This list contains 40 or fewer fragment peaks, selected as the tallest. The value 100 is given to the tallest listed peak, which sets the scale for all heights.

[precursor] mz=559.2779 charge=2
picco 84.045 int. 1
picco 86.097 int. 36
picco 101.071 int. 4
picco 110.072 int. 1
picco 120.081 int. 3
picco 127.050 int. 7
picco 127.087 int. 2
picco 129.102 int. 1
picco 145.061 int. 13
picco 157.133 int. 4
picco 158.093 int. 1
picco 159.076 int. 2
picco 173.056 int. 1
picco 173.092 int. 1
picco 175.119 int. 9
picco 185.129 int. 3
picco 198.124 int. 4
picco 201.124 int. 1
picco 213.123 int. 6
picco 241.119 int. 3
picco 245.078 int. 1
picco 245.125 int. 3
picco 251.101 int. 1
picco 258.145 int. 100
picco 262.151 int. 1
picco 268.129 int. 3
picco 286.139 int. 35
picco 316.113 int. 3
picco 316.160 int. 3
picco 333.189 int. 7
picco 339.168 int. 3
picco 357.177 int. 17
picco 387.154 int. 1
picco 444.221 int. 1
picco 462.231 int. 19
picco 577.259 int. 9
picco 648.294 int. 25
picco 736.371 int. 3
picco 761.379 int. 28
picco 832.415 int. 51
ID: (cam)-DLALADEASR (70%); else D(cam)LALADEASR (15%)
Same sequence; the site is what is uncertain.
Neutral mass: 1116.541 Da
Annotated peaks for the leading candidate: 175.12 = y1; 262.15 = y2; 333.19 = y3; 462.23 = y4; 577.26 = y5; 648.29 = y6; 761.38 = y7; 832.42 = y8; 173.06 = b1; 286.14 = b2; 357.18 = b3; 158.09 = y1-NH3; 245.13 = y2-NH3; 316.16 = y3-NH3; 444.22 = y4-H2O; 268.13 = b2-H2O; 339.17 = b3-H2O; 145.06 = a1; 258.15 = a2; 157.13 = internal-LA-CO; 159.08 = internal-AS; 185.13 = internal-LA; 245.08 = internal-DE; 316.11 = internal-ADE; 387.15 = internal-ADEA; 84.05 = immonium E-H2O; 86.10 = immonium L/I

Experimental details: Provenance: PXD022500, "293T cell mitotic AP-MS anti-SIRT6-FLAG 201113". The sample was taken from Homo sapiens. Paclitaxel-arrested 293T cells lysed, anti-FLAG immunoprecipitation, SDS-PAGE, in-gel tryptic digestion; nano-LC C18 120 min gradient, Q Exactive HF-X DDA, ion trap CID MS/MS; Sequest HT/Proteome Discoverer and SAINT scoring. Sample conditions: strain: HEK293T; material: cells; treatment: paclitaxel (mitotic arrest); time: mitosis; medium: DMEM with 10% fetal bovine serum; extract: anti-FLAG immunoprecipitation, in-gel digest. Digestion was done with trypsin. The fragments were produced by HCD.